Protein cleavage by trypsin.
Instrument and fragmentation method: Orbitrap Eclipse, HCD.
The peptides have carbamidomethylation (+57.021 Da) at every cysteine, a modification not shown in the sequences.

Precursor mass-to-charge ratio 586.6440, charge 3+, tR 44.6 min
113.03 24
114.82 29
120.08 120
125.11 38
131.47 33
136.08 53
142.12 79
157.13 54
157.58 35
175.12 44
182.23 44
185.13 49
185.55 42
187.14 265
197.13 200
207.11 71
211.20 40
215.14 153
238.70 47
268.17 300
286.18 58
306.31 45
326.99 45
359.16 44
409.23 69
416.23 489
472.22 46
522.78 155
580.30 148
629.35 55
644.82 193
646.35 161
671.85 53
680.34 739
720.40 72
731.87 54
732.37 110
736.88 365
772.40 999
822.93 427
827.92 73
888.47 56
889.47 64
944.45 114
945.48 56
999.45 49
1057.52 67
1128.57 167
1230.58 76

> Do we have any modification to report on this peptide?
Modifications to report: none.

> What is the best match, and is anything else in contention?
LTALAEDRPLFDGPSR (99%)

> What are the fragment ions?
| m/z | ion |
|---|---|
| 120.08 | Imm-F |
| 157.13 | int. AL-CO |
| 175.12 | y1 |
| 185.13 | int. AL |
| 187.14 | a2 |
| 197.13 | b2-H2O |
| 215.14 | b2 |
| 268.17 | b3-H2O |
| 286.18 | b3 |
| 416.23 | y4 |
| 472.22 | int. AEDR |
| 522.78 | y9 2+ |
| 580.30 | y10 2+ |
| 644.82 | y11 2+ |
| 680.34 | y12 2+ |
| 736.88 | y13 2+ |
| 772.40 | y14 2+ |
| 822.93 | y15 2+ |
| 888.47 | y8 |
| 889.47 | y8 M+1 |